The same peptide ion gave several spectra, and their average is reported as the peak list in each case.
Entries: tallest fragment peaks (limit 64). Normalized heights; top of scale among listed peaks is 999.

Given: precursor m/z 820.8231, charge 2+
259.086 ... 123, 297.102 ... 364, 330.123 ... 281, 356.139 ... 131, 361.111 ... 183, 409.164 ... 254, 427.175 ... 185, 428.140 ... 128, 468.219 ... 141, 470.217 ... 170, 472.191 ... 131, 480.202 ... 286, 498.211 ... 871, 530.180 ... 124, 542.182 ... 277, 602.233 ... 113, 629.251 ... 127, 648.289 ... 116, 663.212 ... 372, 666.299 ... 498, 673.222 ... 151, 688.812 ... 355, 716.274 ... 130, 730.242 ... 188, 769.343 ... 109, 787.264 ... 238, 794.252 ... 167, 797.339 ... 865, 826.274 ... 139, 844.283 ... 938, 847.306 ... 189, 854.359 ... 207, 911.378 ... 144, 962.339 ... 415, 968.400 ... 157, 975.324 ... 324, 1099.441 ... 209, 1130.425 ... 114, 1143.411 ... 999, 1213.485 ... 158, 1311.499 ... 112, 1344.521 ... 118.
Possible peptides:
- EEAPAPAMGGGMGGMDY [near certain]
Modified residues: none
Matched intensity: 79%
Protein: Chaperonin CPN60-1, mitochondrial (CPN60I, P29185)
Peak annotations: 259.086 is b2, 297.102 is y2, 330.123 is b3, 361.111 is int GGMD, 409.164 is b4-H2O, 427.175 is b4, 428.140 is y3, 468.219 is int PAPAM, 470.217 is a5, 480.202 is b5-H2O, 498.211 is b5, 542.182 is y5, 648.289 is b7-H2O, 666.299 is b7, 673.222 is y6, 730.242 is y7, 769.343 is a8, 787.264 is y8, 797.339 is b8, 826.274 is y9-H2O, 844.283 is y9, 854.359 is b9, 911.378 is b10, 968.400 is b11, 975.324 is y10, 1099.441 is b12, 1143.411 is y12, 1213.485 is b14, 1311.499 is y14, 1344.521 is b15

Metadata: Sample organism: Zea mays. Ion dissociation was performed by CID.